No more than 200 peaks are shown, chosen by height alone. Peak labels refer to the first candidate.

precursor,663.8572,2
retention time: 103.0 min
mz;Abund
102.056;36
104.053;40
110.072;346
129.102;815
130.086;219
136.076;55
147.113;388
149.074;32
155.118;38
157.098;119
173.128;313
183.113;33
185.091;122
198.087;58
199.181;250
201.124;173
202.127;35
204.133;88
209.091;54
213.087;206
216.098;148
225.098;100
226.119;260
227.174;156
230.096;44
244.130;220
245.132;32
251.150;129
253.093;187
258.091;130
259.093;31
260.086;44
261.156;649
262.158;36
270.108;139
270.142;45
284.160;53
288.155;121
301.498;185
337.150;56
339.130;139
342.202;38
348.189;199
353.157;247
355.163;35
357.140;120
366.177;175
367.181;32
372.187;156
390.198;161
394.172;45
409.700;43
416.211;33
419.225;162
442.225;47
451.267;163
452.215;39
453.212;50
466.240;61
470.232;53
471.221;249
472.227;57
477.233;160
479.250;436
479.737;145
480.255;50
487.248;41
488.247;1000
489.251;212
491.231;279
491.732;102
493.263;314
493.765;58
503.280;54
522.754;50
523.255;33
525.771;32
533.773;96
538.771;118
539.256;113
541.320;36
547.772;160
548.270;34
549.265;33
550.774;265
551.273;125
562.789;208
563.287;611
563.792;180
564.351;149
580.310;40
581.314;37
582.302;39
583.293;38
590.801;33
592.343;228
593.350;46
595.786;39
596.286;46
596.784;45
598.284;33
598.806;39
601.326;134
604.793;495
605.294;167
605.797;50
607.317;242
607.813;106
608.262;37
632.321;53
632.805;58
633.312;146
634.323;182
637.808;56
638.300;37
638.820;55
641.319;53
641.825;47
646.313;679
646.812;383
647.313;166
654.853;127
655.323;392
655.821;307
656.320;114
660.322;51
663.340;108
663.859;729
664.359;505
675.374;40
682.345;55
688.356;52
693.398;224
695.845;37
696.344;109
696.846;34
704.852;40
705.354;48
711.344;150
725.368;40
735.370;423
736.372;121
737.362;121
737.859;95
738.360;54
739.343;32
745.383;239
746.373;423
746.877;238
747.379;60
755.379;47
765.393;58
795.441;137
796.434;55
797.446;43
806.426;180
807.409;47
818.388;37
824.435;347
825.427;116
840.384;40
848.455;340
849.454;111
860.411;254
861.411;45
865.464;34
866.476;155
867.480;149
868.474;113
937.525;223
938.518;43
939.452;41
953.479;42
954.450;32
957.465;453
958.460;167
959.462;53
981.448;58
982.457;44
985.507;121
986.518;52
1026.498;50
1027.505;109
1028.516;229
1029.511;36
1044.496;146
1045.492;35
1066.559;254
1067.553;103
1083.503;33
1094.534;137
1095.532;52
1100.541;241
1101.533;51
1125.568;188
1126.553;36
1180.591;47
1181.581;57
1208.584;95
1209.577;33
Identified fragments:
| m/z | ion |
|---|---|
| 147.113 | y1 +K |
| 261.156 | y2 +N |
| 390.198 | y3 +E |
| 503.280 | y4 +I |
| 634.323 | y5 +M |
| 735.370 | y6 +T |
| 848.455 | y7 +L |
| 985.507 | y8 +H |
| 493.263 | y8++ |
| 1100.541 | y9 +D |
| 550.774 | y9++ |
| 607.317 | y10++ +L |
| 227.174 | b2 +IL |
| 342.202 | b3 +D |
| 592.343 | b5 +HL |
| 693.398 | b6 +T |
| 824.435 | b7 +M |
| 937.525 | b8 +I |
| 1066.559 | b9 +E |
| 1180.591 | b10 +N |
| 590.801 | b10++ |
| 129.102 | y1-H2O |
| 130.086 | y1-NH3 |
| 244.130 | y2-NH3 |
| 372.187 | y3-H2O |
| 1083.503 | y9-NH3 |
| 598.806 | y10-NH3++ |
| 675.374 | b6-H2O |
| 806.426 | b7-H2O |
| 199.181 | a2 |
| 564.351 | a5 |
| 796.434 | a7 |
| 654.853 | parent-H2O++ |
| 663.859 | parent++ |
| 366.177 | internal LDH |
| 102.056 | immonium E |
| 104.053 | immonium M |
| 110.072 | immonium H |
| 245.132 | y2-NH3 isotope |
| 262.158 | y2 isotope |
| 367.181 | internal LDH isotope |
| 493.765 | y8++ isotope |
| 551.273 | y9++ isotope |
| 593.350 | b5 isotope |
| 607.813 | y10++ isotope |
| 664.359 | parent++ isotope |
| 736.372 | y6 isotope |
| 849.454 | y7 isotope |
| 986.518 | y8 isotope |
| 1067.553 | b9 isotope |
Proposed sequence: ILDHLTMIENK 99%
Chemical formula: C58H99N15O18S | Monoisotopic mass: 1325.7013 Da | Precursor error: -1.1 ppm | Backbone bonds with an ion: 10 of 10 | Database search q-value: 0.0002 | Taxon: Gallus gallus | Measured neutral mass: 1325.700 Da

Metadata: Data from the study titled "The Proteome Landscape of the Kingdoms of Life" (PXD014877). Experimental condition: organism: Gallus gallus; fraction: high-pH fraction 7. The proteins were cleaved with trypsin. Acquisition details: instrument Q Exactive, fragmentation HCD.